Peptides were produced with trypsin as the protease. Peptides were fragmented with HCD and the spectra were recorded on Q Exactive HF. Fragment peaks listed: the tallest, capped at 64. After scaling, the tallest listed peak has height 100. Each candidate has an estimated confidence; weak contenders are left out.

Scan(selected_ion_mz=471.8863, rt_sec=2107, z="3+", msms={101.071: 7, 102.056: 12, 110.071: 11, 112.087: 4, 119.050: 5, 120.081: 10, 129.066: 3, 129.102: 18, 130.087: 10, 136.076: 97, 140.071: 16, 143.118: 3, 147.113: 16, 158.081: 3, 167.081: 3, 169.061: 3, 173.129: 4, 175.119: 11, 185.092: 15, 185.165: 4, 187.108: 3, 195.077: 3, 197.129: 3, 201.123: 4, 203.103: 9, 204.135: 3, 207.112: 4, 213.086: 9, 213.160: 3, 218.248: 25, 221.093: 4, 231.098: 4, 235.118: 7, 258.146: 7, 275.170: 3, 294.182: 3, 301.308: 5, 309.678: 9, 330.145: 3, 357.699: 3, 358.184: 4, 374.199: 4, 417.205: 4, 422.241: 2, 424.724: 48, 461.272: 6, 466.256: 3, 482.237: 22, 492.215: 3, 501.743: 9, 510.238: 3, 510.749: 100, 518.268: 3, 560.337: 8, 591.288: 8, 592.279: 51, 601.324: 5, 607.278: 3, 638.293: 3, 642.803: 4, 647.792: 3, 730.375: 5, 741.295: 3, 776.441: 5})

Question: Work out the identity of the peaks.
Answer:
* 102.06 = a1
* 112.09 = immonium R-NH3
* 136.08 = immonium Y
* 175.12 = y1
* 203.10 = a2
* 213.09 = b2-H2O
* 221.09 = int(YG)
* 231.10 = b2
* 309.68 = y5 2+
* 374.20 = y6 2+
* 417.21 = y3-NH3
* 424.72 = y7 2+
* 482.24 = y8 2+
* 501.74 = y9-H2O 2+
* 510.75 = y9 2+
* 592.28 = y10 2+
* 601.32 = y5-NH3
* 642.80 = y11 2+

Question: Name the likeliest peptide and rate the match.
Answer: ETYGDTEAICRR, 99%

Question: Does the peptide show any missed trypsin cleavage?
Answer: 1 left uncut: after R11.